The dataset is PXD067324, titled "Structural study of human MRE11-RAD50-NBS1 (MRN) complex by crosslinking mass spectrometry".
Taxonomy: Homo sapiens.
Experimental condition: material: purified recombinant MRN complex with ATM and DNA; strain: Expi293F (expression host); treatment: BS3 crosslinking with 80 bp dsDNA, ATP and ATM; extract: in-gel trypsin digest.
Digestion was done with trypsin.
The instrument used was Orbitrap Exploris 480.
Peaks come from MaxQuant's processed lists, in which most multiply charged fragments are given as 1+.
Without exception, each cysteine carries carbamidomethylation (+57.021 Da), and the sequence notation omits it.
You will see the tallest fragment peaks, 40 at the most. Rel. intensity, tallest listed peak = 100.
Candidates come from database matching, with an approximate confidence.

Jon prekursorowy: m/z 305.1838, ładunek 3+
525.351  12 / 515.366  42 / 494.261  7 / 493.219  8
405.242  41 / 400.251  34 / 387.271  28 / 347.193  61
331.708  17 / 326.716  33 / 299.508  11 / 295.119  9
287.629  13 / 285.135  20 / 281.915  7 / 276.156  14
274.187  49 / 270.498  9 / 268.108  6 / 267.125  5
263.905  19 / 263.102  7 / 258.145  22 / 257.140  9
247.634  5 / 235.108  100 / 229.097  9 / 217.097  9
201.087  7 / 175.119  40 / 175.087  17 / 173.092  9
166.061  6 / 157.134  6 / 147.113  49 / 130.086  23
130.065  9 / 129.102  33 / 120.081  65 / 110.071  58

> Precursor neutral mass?
The calculation (m/z − 1.00728) × 3 returns 912.530 Da.

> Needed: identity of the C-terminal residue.
R, arginine.

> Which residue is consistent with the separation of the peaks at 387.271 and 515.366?
The residue mass of lysine (K) is 128.095, which matches the gap of 128.095.

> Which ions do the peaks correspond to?
mz,ion
120.081,Imm-F
110.071,Imm-H
274.187,y2
515.366,y4
175.119,y1
400.251,y6^2
326.716,y5^2
387.271,y3
299.508,prec-17^3

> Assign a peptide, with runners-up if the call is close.
NFHKLVR (very high)

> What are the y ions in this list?
y1, y2, y3, y4, y5 and y6.

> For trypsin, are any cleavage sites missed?
The peptide has 1, after K4.

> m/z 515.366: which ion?
The m/z 515.366 peak is y4, meaning the last 4 residues (KLVR), charge 1+.